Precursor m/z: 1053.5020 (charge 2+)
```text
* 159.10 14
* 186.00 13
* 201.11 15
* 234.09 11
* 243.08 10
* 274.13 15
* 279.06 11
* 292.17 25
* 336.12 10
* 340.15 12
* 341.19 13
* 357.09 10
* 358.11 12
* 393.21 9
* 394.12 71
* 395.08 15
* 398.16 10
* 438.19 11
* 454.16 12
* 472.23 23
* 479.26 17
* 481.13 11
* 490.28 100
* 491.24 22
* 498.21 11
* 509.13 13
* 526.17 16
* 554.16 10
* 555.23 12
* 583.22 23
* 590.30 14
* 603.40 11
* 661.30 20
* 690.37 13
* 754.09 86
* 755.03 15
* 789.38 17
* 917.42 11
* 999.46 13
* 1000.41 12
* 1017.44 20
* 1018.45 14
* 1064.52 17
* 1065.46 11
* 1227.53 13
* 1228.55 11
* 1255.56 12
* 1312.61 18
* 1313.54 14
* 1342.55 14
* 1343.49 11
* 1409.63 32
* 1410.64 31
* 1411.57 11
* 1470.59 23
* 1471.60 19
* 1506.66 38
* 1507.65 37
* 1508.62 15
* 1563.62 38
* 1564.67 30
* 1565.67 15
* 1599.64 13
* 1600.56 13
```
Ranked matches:
#1 GQGNWGPPGGEMTFSIPTHK(+8), probability 99%
Molecular formula: C87[13C]6H136N24[15N]2O28S | Precursor mass error: +0.7 ppm | Matched intensity: 55% | Cleavages seen: 13 of 19 | Source protein: Far upstream element-binding protein 2 (KHSRP, Q92945) | Position in protein: 416-435 | Species: Homo sapiens | Measured neutral mass: 2104.989 Da | Order taken from the database: G1-Q2, G10-F14, H19-K20
Ions assigned:
y4	490.28
y14^2	754.09
y14	1506.66
y15	1563.62
y14+i	1507.65
y13	1409.63
y13+i	1410.64
y15+i	1564.67
y2	292.17
b6-17	583.22
y4-18	472.23
y4+i	491.24
y12	1312.61
b5-17	526.17
y2-18	274.13
y12+i	1313.54
Imm-W	159.10
b16-17	1599.64
b2	186.00
b16-17+i	1600.56
y6	690.37
y11	1255.56
b4-17	340.15
y5	603.40
b3	243.08
b4	357.09
y3	393.21

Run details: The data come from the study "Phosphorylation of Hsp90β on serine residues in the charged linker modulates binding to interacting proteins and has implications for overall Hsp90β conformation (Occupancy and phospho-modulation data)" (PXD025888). The sample comes from Homo sapiens. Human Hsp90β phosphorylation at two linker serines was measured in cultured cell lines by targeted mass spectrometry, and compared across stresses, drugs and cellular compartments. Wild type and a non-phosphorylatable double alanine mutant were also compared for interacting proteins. Which instrument? Orbitrap Fusion. MS2 resolution: low (0.5 m/z tolerance).